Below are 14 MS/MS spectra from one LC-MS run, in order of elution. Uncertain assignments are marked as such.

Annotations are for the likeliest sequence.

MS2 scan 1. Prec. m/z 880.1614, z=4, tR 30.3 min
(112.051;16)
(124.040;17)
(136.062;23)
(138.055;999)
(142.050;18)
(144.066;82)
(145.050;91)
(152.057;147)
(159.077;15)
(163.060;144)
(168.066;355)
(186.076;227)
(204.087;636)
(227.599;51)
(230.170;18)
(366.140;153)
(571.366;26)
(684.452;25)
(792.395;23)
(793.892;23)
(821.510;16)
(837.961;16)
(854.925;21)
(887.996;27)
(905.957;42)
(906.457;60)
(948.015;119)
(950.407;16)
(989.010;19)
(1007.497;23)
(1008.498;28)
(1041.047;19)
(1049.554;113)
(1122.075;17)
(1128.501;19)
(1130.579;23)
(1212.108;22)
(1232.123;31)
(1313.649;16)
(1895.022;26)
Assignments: 1008.498 y9+, 571.366 b3+ +[TMT6plex]-DII, 684.452 b4+ +L, 821.510 b5+ +H, 138.055 ox HexNAc fragment, 144.066 ox HexNAc fragment, 168.066 ox HexNAc-2H2O, 186.076 ox HexNAc-H2O, 204.087 ox HexNAc, 366.140 ox HexHexNAc, 948.015 Y1++, 1049.554 Y2++, 1130.579 Y3++, 1895.022 Y1+, 159.077 internal TG, 230.170 intact tag
Call: [TMT6plex]-DIILHSTGHN[Glycan:HexNAc5Hex5]ISR [90%]
Formula: C140[13C]4H238N27[15N]O72
Matched intensity: 76%
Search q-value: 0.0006
Source protein: Leucyl-cystinyl aminopeptidase (Lnpep, Q8C129)
Taxon: Mus musculus

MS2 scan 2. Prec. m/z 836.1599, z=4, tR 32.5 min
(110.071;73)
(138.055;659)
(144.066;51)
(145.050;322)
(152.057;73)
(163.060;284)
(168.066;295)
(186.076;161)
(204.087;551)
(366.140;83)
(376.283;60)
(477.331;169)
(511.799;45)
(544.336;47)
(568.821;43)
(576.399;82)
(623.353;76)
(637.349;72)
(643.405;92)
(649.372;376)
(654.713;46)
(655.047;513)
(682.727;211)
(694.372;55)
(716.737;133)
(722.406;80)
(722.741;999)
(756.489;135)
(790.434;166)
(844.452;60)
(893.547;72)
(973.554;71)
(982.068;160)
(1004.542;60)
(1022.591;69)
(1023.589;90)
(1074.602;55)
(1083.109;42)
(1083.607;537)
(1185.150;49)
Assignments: 376.283 y1+ +K[TMT6plex], 477.331 y2+ +T, 576.399 y3+ +V, 544.336 b3+ +[TMT6plex]-VSQ, 643.405 b4+ +V, 756.489 b5+ +L, 893.547 b6+ +H, 1022.591 b7+ +E, 511.799 b7++, 568.821 b9++ +GG, 637.349 b10++ +H, 694.372 b11++ +N, 138.055 ox HexNAc fragment, 144.066 ox HexNAc fragment, 168.066 ox HexNAc-2H2O, 186.076 ox HexNAc-H2O, 204.087 ox HexNAc, 366.140 ox HexHexNAc, 655.047 Y0+++, 722.741 Y1+++, 790.434 Y2+++, 844.452 Y3+++, 982.068 Y0++, 1083.607 Y1++, 1185.150 Y2++, 110.071 imm H
Call: [TMT6plex]-VSQVLHEGGHNVTK[TMT6plex] carrying about 1379 Da of N-glycan of unsettled composition [90%]

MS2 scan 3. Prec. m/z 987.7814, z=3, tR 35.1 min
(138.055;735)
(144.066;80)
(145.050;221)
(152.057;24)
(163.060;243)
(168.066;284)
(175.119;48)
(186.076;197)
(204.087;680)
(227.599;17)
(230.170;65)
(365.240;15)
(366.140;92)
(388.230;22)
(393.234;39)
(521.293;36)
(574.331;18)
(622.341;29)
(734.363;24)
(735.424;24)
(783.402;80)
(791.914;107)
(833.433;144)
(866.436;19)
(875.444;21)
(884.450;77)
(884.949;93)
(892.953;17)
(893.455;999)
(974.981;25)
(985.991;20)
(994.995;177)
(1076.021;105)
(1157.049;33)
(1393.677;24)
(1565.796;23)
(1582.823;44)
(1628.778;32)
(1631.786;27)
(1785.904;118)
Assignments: 175.119 y1+ +R, 388.230 y3+ +NV, 574.331 y5+ +SV, 734.363 y6+ +C[Carbamidomethyl], 393.234 b1+ +[TMT6plex]-Y, 521.293 b2+ +Q, 622.341 b3+ +T, 735.424 b4+ +L, 365.240 a1+, 138.055 ox HexNAc fragment, 144.066 ox HexNAc fragment, 168.066 ox HexNAc-2H2O, 186.076 ox HexNAc-H2O, 204.087 ox HexNAc, 366.140 ox HexHexNAc, 791.914 Y0++, 893.455 Y1++, 994.995 Y2++, 1076.021 Y3++, 1157.049 Y4++, 1582.823 Y0+, 1785.904 Y1+, 230.170 intact tag
Call: [TMT6plex]-YQTLNC[Carbamidomethyl]SVNVR plus an N-glycan near 1379 Da; its composition is open [90%]

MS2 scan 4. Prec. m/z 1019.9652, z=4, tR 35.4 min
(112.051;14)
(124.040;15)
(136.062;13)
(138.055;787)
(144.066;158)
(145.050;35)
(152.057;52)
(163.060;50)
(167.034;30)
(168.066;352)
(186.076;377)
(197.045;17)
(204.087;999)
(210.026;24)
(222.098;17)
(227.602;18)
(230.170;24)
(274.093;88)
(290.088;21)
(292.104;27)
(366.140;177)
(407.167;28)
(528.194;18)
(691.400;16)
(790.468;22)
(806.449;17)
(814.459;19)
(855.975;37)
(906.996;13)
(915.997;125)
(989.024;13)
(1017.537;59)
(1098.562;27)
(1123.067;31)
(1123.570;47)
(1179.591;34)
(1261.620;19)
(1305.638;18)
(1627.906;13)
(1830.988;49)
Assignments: 691.400 b4+, 790.468 b5+ +V, 138.055 ox HexNAc fragment, 144.066 ox HexNAc fragment, 168.066 ox HexNAc-2H2O, 186.076 ox HexNAc-H2O, 204.087 ox HexNAc, 274.093 ox NeuAc-H2O, 292.104 ox NeuAc, 366.140 ox HexHexNAc, 528.194 ox Hex2HexNAc, 814.459 Y0++, 915.997 Y1++, 1017.537 Y2++, 1098.562 Y3++, 1179.591 Y4++, 1627.906 Y0+, 1830.988 Y1+, 230.170 intact tag
Call: [TMT6plex]-SQFVVSSNSSK[TMT6plex] carrying about 2449 Da of N-glycan of unsettled composition [90%]

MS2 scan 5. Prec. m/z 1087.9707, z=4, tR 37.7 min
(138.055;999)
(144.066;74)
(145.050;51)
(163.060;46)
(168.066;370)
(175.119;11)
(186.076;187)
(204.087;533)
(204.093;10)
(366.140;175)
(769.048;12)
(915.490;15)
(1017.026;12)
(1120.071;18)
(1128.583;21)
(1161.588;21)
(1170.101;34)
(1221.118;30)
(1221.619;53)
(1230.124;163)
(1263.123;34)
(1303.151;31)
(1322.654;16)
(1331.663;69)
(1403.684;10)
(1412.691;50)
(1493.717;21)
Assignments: none made
Call: no reliable match

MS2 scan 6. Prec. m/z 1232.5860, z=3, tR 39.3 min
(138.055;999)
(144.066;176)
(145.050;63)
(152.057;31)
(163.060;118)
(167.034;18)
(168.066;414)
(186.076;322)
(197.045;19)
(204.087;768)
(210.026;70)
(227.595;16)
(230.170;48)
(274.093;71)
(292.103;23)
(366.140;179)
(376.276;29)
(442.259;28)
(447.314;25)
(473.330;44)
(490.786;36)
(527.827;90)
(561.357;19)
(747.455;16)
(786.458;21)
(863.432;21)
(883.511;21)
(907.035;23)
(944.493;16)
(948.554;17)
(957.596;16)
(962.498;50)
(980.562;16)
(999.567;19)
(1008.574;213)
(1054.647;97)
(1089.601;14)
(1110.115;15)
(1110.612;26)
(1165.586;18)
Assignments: 376.276 y1+ +K[TMT6plex], 447.314 y2+ +A, 561.357 y3+ +N, 747.455 y5+ +SV, 957.596 y7+ +PI, 1054.647 y8+ +P, 527.827 y8++, 138.055 ox HexNAc fragment, 144.066 ox HexNAc fragment, 168.066 ox HexNAc-2H2O, 186.076 ox HexNAc-H2O, 204.087 ox HexNAc, 274.093 ox NeuAc-H2O, 292.103 ox NeuAc, 366.140 ox HexHexNAc, 907.035 Y0++, 1008.574 Y1++, 1110.115 Y2++, 230.170 intact tag, 1110.612 Y2++ iso1
Call: [TMT6plex]-AANSSVPPISVNAK[TMT6plex] with an N-glycan of about 1882 Da, composition not settled, taking the precursor as the M+1 isotope peak [90%]

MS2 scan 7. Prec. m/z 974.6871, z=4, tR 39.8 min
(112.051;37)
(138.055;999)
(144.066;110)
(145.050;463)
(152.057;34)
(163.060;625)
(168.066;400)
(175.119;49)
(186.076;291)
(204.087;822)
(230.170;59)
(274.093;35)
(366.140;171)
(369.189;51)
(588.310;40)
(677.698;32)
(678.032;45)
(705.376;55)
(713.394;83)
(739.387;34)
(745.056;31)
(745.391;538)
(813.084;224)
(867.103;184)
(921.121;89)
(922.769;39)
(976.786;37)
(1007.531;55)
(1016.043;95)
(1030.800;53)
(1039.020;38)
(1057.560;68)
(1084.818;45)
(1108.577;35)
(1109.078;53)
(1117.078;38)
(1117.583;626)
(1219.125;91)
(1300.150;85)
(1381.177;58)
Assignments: none made
Call: no reliable match

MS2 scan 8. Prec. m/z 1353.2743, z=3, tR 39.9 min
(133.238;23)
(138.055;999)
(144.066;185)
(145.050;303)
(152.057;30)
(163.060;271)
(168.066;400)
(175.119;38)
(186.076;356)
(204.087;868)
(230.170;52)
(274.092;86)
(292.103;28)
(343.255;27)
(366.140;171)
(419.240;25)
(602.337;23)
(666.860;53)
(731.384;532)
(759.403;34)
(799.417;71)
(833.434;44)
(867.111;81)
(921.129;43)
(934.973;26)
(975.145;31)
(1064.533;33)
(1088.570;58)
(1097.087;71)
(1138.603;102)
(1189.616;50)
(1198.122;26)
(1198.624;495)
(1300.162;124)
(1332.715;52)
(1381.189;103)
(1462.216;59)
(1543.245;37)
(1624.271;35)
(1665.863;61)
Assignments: 175.119 y1+ +R, 419.240 y3+ +PF, 731.384 y6+ +PTN, 602.337 y8++ +K[TMT6plex]D, 1332.715 y9+ +E, 666.860 y9++, 343.255 b1+ +[TMT6plex]-I, 138.055 ox HexNAc fragment, 144.066 ox HexNAc fragment, 168.066 ox HexNAc-2H2O, 186.076 ox HexNAc-H2O, 204.087 ox HexNAc, 366.140 ox HexHexNAc, 799.417 Y1+++, 867.111 Y2+++, 921.129 Y3+++, 975.145 Y4+++, 1097.087 Y0++, 1198.624 Y1++, 1300.162 Y2++, 1381.189 Y3++, 1462.216 Y4++, 1543.245 Y5++, 230.170 intact tag
Call: [TMT6plex]-INTTSDEK[TMT6plex]DPTNPFR with an N-glycan of about 1865 Da, composition not settled [90%]

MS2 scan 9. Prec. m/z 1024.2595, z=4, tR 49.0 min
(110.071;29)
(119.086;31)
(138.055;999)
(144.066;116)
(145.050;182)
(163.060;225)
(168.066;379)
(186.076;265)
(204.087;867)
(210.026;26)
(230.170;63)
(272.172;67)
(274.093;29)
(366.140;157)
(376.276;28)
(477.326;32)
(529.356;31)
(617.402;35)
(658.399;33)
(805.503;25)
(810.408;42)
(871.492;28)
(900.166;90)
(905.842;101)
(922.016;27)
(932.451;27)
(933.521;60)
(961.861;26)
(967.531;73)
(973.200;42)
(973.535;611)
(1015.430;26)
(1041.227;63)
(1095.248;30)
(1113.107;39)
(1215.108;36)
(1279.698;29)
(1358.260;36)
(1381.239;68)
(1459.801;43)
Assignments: 376.276 y1+ +K[TMT6plex], 477.326 y2+ +T, 805.503 y5+ +NTL, 617.402 y7++ +AK[TMT6plex], 871.492 y11++, 922.016 y12++ +T, 529.356 b3+ +[TMT6plex]-SVL, 658.399 b4+ +E, 138.055 ox HexNAc fragment, 144.066 ox HexNAc fragment, 168.066 ox HexNAc-2H2O, 186.076 ox HexNAc-H2O, 204.087 ox HexNAc, 366.140 ox HexHexNAc, 905.842 Y0+++, 973.535 Y1+++, 1041.227 Y2+++, 1095.248 Y3+++, 1358.260 Y0++, 1459.801 Y1++, 230.170 intact tag
Call: [TMT6plex]-SVLENTTSYEEAK[TMT6plex]NTLTK[TMT6plex], glycosylated (about 1379 Da of glycan, composition uncertain) [90%]

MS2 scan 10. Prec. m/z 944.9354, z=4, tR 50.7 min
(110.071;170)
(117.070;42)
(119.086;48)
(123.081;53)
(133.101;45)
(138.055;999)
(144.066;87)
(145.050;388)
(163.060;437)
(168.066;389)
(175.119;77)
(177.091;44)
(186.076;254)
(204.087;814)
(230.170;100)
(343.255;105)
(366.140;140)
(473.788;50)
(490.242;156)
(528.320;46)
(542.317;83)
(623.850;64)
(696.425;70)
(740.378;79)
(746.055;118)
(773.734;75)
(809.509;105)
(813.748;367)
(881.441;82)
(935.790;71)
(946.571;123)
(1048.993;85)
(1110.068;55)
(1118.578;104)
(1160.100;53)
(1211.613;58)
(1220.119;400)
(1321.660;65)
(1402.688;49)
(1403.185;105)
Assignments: 175.119 y1+ +R, 490.242 y3+ +WE, 343.255 b1+ +[TMT6plex]-L, 696.425 b4+ +PQQ, 809.509 b5+ +I, 946.571 b6+ +H, 473.788 b6++, 542.317 b7++ +H, 623.850 b8++ +Y, 138.055 ox HexNAc fragment, 144.066 ox HexNAc fragment, 168.066 ox HexNAc-2H2O, 186.076 ox HexNAc-H2O, 204.087 ox HexNAc, 366.140 ox HexHexNAc, 746.055 Y0+++, 813.748 Y1+++, 881.441 Y2+++, 1118.578 Y0++, 1220.119 Y1++, 1321.660 Y2++, 1402.688 Y3++, 110.071 imm H, 230.170 intact tag, 1403.185 Y3++ iso1
Call: [TMT6plex]-LPQQIHHYLNASDWER, glycosylated (about 1541 Da of glycan, composition uncertain) [90%]

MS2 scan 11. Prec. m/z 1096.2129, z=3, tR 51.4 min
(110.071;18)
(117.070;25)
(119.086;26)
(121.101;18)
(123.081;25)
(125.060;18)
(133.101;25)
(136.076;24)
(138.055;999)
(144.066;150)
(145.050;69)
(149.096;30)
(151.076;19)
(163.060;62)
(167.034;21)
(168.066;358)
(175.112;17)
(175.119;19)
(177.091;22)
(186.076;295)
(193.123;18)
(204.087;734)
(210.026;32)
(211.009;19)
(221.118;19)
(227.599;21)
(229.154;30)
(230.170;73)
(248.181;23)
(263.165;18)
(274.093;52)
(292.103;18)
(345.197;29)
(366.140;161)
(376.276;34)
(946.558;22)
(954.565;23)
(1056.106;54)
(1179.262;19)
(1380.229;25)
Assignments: none made
Call: none found

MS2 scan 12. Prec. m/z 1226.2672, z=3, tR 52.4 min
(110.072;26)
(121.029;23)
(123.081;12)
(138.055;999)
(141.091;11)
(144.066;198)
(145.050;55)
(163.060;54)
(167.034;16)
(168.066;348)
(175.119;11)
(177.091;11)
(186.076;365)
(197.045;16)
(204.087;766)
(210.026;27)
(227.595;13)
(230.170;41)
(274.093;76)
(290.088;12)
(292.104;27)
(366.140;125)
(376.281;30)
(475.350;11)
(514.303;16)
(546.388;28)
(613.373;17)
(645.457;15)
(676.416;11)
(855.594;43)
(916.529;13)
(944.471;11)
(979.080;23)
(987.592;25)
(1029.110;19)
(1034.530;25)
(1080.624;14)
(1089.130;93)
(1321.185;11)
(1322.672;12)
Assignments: 376.281 y1+ +K[TMT6plex], 475.350 y2+ +V, 546.388 y3+ +A, 645.457 y4+ +V, 855.594 y6+ +PL, 514.303 b2+ +[TMT6plex]-FH, 613.373 b3+ +V, 138.055 ox HexNAc fragment, 144.066 ox HexNAc fragment, 168.066 ox HexNAc-2H2O, 186.076 ox HexNAc-H2O, 204.087 ox HexNAc, 366.140 ox HexHexNAc, 987.592 Y0++, 1089.130 Y1++, 110.072 imm H
Call: [TMT6plex]-FHVNYTQPLVAVK[TMT6plex] carrying about 1703 Da of N-glycan of unsettled composition [90%]

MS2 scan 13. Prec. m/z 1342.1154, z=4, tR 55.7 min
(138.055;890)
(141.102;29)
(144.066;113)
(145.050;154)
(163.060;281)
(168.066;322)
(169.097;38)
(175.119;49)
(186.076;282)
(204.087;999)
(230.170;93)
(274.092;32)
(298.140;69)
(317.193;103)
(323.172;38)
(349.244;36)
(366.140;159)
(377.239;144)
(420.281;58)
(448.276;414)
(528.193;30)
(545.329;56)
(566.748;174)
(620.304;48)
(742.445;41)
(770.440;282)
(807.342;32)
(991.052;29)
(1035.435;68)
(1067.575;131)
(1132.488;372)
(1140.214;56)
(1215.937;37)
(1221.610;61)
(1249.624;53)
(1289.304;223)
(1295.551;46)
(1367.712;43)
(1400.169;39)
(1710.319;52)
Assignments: 175.119 y1+ +R, 317.193 y3+ +AA, 807.342 y7+, 1035.435 y9+ +PM, 1132.488 y10+ +P, 566.748 y10++, 1295.551 y11+ +Y, 377.239 b1+ +[TMT6plex]-F, 448.276 b2+ +A, 545.329 b3+ +P, 770.440 b5+ +PQ, 1067.575 b8+ +PAE, 991.052 b14++, 349.244 a1+, 420.281 a2+, 742.445 a5+, 138.055 ox HexNAc fragment, 144.066 ox HexNAc fragment, 168.066 ox HexNAc-2H2O, 186.076 ox HexNAc-H2O, 204.087 ox HexNAc, 366.140 ox HexHexNAc, 528.193 ox Hex2HexNAc, 1221.610 Y0+++, 1289.304 Y1+++, 141.102 internal AP-CO, 169.097 internal AP, 298.140 internal PAE, 323.172 internal PPQ, 620.304 internal PPQPAE, 230.170 intact tag
Call: [TMT6plex]-FAPPQPAEPWSSVK[TMT6plex]NATTYPPMC[Carbamidomethyl]SQDAAR carrying about 1703 Da of N-glycan of unsettled composition [90%]

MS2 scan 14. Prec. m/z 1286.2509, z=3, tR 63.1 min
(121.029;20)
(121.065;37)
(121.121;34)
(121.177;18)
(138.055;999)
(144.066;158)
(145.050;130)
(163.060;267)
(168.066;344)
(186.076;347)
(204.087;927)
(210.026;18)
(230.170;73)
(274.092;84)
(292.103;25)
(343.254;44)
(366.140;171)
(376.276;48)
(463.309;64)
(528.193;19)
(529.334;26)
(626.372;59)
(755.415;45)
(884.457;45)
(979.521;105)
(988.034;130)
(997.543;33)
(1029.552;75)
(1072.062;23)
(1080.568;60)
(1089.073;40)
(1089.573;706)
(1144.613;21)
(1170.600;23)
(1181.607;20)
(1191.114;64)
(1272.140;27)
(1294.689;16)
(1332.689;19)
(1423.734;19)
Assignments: 376.276 y1+ +K[TMT6plex], 463.309 y2+ +S, 626.372 y3+ +Y, 755.415 y4+ +E, 884.457 y5+ +E, 997.543 y6+ +L, 1144.613 y7+ +F, 1332.689 y9+ +ST, 343.254 b1+ +[TMT6plex]-L, 529.334 b2+ +W, 138.055 ox HexNAc fragment, 144.066 ox HexNAc fragment, 168.066 ox HexNAc-2H2O, 186.076 ox HexNAc-H2O, 204.087 ox HexNAc, 274.092 ox NeuAc-H2O, 292.103 ox NeuAc, 366.140 ox HexHexNAc, 528.193 ox Hex2HexNAc, 988.034 Y0++, 1089.573 Y1++, 1191.114 Y2++, 1272.140 Y3++, 230.170 intact tag
Call: [TMT6plex]-LWNSTFLEEYSK[TMT6plex] carrying about 1882 Da of N-glycan of unsettled composition [90%]

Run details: The sample was taken from Mus musculus. This study builds a tissue-resolved N-glycoproteome and proteome atlas of adult male and female C57BL/6N mice across 19 tissues to find sex-linked glycosylation differences. For each tissue, digests from five male and five female mice plus a pooled reference were TMT11plex-labelled, then analysed as HILIC-enriched glycopeptide and unenriched peptide fractions. The sample: strain: C57BL/6N; material: small intestine; extract: glycopeptide enriched (ZIC-HILIC); sex: 5 male and 5 female mice plus pooled reference in one TMT set. The peptides come from proteins digested with trypsin. Fragmentation was carried out by HCD, with Orbitrap Exploris 240 as the instrument.